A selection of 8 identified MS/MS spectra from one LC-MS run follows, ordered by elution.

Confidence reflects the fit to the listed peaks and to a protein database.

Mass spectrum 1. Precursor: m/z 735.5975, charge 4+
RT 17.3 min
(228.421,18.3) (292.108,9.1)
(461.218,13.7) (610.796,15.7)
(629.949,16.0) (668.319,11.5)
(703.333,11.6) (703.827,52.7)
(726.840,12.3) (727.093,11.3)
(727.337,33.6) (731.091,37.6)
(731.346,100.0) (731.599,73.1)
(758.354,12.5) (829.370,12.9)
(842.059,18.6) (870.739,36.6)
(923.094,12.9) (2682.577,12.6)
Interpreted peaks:
* 461.218 = y8++
* 610.796 = y11++ +LAD
* 668.319 = y12++ +D
* 703.827 = y13++ +A
* 829.370 = y15++ +NH
* 629.949 = y17+++ +TE
* 758.354 = y20+++ +QKE
* 870.739 = y23+++ +SHL
* 703.333 = y25++++ +TV
* 731.091 = p-H2O++++
* 731.346 = p-NH3++++
* 731.599 = p-NH3++++ iso1
Match: ETVSHLQKETENHADLADRASSETDR (very likely, 90%)

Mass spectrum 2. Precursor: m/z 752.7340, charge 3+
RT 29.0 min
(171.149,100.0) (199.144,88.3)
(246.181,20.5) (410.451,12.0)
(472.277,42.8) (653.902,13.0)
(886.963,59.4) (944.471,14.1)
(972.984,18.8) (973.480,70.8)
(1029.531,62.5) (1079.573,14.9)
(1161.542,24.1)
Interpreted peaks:
* 246.181 = y2 +VK
* 472.277 = y4 +PE
* 886.963 = y15++
* 944.471 = y16++ +D
* 972.984 = y17++ +G
* 1029.531 = y18++ +I
* 199.144 = b2 +VV
* 171.149 = a2
Match: VVIGDGPQREELAEKYPEVK (very likely, 90%)

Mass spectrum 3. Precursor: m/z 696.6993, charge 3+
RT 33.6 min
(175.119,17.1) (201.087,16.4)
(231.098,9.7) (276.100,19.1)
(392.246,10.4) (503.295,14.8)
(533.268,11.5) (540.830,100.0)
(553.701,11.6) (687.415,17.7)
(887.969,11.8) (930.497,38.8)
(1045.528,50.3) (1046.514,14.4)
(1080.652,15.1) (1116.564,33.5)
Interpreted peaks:
* 175.119 = y1 +R
* 392.246 = y6++
* 1080.652 = y9 +PSI
* 540.830 = y9++
* 887.969 = y16++
* 201.087 = b2 +EA
Match: EAIAAGHDQDPSIPLELRR (very likely, 90%)

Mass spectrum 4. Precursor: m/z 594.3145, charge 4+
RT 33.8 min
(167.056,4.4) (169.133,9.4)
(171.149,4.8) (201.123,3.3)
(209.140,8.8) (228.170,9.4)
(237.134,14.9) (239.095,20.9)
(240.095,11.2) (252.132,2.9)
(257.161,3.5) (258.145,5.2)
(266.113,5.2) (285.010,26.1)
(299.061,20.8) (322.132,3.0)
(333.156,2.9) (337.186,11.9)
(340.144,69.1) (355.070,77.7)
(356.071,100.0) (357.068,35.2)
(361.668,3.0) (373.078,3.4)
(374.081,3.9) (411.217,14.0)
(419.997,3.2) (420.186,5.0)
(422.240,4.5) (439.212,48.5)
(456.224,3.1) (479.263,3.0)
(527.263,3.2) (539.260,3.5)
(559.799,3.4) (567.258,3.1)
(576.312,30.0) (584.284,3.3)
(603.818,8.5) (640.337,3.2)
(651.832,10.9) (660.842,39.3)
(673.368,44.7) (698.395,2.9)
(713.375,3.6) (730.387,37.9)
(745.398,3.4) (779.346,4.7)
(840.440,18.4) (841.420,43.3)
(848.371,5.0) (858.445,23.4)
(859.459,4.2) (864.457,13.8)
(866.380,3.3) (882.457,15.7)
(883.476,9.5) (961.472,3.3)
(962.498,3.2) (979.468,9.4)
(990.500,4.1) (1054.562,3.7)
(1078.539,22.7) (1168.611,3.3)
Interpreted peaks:
* 422.240 = y3 +FQK
* 479.263 = y4 +G
* 576.312 = y5 +P
* 673.368 = y6 +P
* 337.186 = y6++
* 730.387 = y7 +G
* 858.445 = y8 +Q
* 1054.562 = y10 +PV
* 1168.611 = y11 +N
* 698.395 = y13++ +VK
* 340.144 = b3 +MAH
* 439.212 = b4 +V
* 333.156 = b6++ +PE
* 361.668 = b7++ +G
* 779.346 = b8 +G
* 866.380 = b9 +S
* 979.468 = b10 +L
* 1078.539 = b11 +V
* 603.818 = b12++ +K
* 660.842 = b13++ +N
* 257.161 = y2-H2O
* 258.145 = y2-NH3
* 841.420 = y8-NH3
* 640.337 = y12-NH3++
* 322.132 = b3-H2O
* 848.371 = b9-H2O
* 651.832 = b13-H2O++
* 411.217 = a4
* 201.123 = internal-SL
* 209.140 = internal-HV-CO
* 228.170 = internal-VK
* 237.134 = internal-HV
* 252.132 = internal-GPP
* 527.263 = internal-PPGFQ
Match: MAHVPEGGSLVKNPVQGPPGFQK (near certain, 99%)

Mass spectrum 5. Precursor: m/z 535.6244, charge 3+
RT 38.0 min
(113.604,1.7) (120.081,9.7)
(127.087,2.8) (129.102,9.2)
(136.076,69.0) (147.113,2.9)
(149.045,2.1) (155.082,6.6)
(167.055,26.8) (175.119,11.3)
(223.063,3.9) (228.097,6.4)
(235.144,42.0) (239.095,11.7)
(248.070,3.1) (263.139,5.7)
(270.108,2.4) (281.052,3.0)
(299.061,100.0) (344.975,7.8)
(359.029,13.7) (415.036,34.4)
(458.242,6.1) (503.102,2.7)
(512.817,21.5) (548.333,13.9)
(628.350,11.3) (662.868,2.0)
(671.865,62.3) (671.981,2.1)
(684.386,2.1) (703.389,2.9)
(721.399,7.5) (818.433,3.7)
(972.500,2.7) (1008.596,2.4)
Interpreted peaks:
* 175.119 = y1 +R
* 512.817 = y9++
* 548.333 = y10++ +A
* 628.350 = y11++ +C(+57.02)
* 671.865 = y12++ +S
* 721.399 = y13++ +V
* 263.139 = b2 +YV
* 235.144 = a2
* 248.070 = internal-SC(+57.02)
* 136.076 = imm. Y
Match: YVSC(+57.02)APLIGEAIRR (very likely, 90%)

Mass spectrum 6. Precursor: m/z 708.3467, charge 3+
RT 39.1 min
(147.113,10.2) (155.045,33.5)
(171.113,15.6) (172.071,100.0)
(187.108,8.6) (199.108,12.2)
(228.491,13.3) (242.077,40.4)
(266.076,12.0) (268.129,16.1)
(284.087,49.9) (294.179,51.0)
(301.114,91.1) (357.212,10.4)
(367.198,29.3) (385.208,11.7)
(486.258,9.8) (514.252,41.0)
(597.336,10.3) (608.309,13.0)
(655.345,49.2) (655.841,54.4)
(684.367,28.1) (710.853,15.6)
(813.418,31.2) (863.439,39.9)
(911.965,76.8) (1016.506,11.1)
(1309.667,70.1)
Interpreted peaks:
* 147.113 = y1 +K
* 294.179 = y2 +F
* 597.336 = y5 +GFV
* 684.367 = y6 +S
* 1309.667 = y12
* 655.345 = y12++
* 863.439 = y16++
* 911.965 = y17++ +P
* 608.309 = y17+++
* 172.071 = b2 +NG
* 301.114 = b3 +E
* 710.853 = y13-H2O++
* 155.045 = b2-NH3
* 284.087 = b3-NH3
* 171.113 = internal-PT-CO
* 187.108 = internal-SV
* 199.108 = internal-PT
* 357.212 = internal-KEV
* 385.208 = internal-PTSV
* 514.252 = internal-PTSVE
* 655.841 = y12++ iso1
Match: NGEPTSVEPGDKEVSGFVFK (very likely, 90%)

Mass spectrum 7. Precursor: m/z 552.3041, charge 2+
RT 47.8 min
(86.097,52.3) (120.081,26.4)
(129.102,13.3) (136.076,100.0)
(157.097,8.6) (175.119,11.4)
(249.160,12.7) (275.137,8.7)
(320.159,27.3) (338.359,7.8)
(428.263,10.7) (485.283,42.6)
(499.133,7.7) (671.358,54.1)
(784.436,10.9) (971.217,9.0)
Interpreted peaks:
* 175.119 = y1 +R
* 428.263 = y4 +PVG
* 485.283 = y5 +G
* 671.358 = y6 +W
* 784.436 = y7 +L
* 157.097 = b2 +GV
* 320.159 = b3 +Y
* 129.102 = a2
* 86.097 = imm. L/I
* 136.076 = imm. Y
Match: GVYLWGPVGR (near certain, 99%)

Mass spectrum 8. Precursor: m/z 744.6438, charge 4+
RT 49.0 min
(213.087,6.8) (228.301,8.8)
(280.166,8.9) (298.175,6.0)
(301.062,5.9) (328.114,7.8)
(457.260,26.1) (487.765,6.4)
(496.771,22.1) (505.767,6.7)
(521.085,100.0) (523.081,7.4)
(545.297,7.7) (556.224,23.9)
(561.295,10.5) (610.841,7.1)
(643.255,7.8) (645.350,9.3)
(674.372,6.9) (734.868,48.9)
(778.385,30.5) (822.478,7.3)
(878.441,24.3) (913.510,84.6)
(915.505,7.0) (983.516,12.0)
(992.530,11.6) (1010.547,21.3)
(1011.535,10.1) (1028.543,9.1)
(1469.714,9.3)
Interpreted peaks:
* 561.295 = y4
* 674.372 = y5 +I
* 913.510 = y8 +PAA
* 457.260 = y8++
* 1028.543 = y9 +D
* 734.868 = y13++
* 778.385 = y14++ +S
* 878.441 = y16++ +SL
* 983.516 = y18++ +PL
* 822.478 = b8
* 1010.547 = b10 +TS
* 505.767 = b10++
* 610.841 = b12++ +PL
* 992.530 = b10-H2O
* 496.771 = b10-H2O++
* 545.297 = b11-H2O++
* 645.350 = b13-H2O++
* 213.087 = internal-PD
* 280.166 = internal-SPL-H2O
* 298.175 = internal-SPL
* 328.114 = internal-PDD
* 556.224 = internal-PDDLD
Match: KIAMHVAATSPLSLSPDDLDPAAIEREK (very likely, 90%)

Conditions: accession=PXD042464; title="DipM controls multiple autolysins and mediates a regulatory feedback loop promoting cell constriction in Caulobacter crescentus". The sample comes from Caulobacter vibrioides. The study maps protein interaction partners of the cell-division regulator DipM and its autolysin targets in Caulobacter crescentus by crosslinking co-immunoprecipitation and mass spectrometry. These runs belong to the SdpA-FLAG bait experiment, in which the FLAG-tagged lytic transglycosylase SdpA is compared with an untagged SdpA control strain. Recorded for this sample: strain: NA1000 derivative; material: cells; extract: anti-FLAG co-immunoprecipitation after formaldehyde crosslinking. The sample was digested using trypsin. Instrument: Q Exactive Plus (fragmentation by HCD).